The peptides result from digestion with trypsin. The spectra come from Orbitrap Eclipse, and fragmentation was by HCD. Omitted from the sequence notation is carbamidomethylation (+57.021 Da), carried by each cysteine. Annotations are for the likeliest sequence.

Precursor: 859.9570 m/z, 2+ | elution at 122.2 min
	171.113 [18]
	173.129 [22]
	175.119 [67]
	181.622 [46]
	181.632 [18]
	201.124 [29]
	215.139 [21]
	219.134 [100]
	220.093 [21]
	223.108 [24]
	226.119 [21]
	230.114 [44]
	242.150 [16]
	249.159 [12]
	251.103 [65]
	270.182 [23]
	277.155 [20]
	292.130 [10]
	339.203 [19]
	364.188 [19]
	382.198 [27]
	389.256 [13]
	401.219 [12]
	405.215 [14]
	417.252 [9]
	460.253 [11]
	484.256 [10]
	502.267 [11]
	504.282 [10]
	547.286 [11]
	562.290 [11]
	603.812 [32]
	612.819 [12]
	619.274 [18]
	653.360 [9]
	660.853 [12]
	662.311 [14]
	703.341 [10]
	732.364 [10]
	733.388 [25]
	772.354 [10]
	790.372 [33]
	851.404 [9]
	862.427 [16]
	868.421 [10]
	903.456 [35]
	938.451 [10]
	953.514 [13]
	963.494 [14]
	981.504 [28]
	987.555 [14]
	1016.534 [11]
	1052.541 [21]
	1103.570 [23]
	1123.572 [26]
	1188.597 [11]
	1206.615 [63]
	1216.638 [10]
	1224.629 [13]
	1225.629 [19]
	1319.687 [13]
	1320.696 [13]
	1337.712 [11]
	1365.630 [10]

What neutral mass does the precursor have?
Mass (neutral) 1717.899 Da, computed as (m/z − 1.00728) × 2.

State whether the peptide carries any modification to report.
No, there is none to report.

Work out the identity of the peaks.
ion	m/z
b2	171.11
y2-H2O	201.12
y2	219.13
internal GLA	242.15
b3	270.18
y3-H2O	364.19
y3	382.20
a4	389.26
b4	417.25
b5	504.28
b9	868.42
a10	953.51
b10-H2O	963.49
b10	981.50
b11	1052.54
b12	1123.57
b13-H2O	1206.62
b13	1224.63
b13 iso1	1225.63
b14	1337.71

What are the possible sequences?
  IGVFSYGSGLAATLYSL [0.99]